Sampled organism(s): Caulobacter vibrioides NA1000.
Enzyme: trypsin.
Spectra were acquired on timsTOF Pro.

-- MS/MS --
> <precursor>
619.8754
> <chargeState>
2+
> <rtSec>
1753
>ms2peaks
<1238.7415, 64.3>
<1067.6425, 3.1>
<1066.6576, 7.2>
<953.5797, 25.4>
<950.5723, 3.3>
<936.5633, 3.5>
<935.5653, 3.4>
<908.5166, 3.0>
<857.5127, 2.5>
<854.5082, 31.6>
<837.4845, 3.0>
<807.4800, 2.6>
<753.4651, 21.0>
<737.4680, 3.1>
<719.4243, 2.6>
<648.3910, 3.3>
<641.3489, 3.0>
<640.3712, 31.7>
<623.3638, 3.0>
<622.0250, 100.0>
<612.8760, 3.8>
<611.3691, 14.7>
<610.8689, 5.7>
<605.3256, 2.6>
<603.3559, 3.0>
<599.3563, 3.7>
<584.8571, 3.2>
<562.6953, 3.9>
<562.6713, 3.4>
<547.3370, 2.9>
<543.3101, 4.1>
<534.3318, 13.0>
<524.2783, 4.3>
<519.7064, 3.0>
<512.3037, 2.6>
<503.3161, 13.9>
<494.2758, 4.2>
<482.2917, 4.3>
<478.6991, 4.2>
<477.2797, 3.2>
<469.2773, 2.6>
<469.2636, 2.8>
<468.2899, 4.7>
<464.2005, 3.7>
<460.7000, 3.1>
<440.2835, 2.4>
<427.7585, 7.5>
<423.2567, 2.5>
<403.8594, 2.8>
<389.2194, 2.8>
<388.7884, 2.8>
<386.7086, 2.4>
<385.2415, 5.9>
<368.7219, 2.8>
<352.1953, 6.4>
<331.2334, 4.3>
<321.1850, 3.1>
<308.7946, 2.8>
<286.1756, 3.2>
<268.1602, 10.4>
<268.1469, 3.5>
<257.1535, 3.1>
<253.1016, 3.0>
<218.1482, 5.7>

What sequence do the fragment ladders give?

The precursor appears at m/z 619.8754 with charge 2+; its neutral mass is 1237.736 Da.

Here is the y series, read from the C-terminus and starting from water plus a proton (19.018):
y2 218.1482: +199.1304 = a gap (could be A + K, in either order)
y3 331.2334: +113.0852 = L/I
y5 503.3161: +172.0827 = a gap (could be A + T, in either order)
y6 640.3712: +137.0551 = H
y7 753.4651: +113.0939 = L/I
y8 854.5082: +101.0431 = T
y9 953.5797: +99.0715 = V
y10 1066.6576: +113.0779 = L/I
Beyond the last y ion, up to the whole peptide (MH+): 172.09 = a gap (could be A + T, in either order)

The b series goes from the N-terminus, and its starting value is a proton (1.007):
b? 286.1756: +285.1683 = an open gap
b? 385.2415: +99.0659 = V
b? 837.4845: +452.2430 = an open gap
b? 908.5166: +71.0321 = A
What remains between the final b ion and the whole peptide (MH+, less water)? 312.22 = possibly R + R

The complement of y 503.3161 lies 101.05 from b 837.4845: T

What the steps support is <172.09>LVTLHTAL<199.1304>; they leave the rest open. Any L could be I.

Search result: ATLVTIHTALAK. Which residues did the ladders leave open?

AT weighs 172.085, for the gap of 172.09.
AK weighs 199.132, for the gap of 199.1304.
Its calculated mass is 1237.739 Da, and the precursor gives 1237.736.

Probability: 0.99
Fragment ions:
| m/z | ion |
|---|---|
| 218.1482 | y2 |
| 268.1602 | b3-H2O |
| 286.1756 | b3 |
| 331.2334 | y3 |
| 352.1953 | int(TIH) |
| 368.7219 | b7++ |
| 385.2415 | b4 |
| 427.7585 | y8++ |
| 468.2899 | b5-H2O |
| 503.3161 | y5 |
| 610.8689 | precursor-H2O++ |
| 611.3691 | precursor-NH3++ |
| 640.3712 | y6 |
| 753.4651 | y7 |
| 837.4845 | b8 |
| 854.5082 | y8 |
| 908.5166 | b9 |
| 935.5653 | y9-H2O |
| 936.5633 | y9-NH3 |
| 953.5797 | y9 |
| 1066.6576 | y10 |
| 1238.7415 | precursor |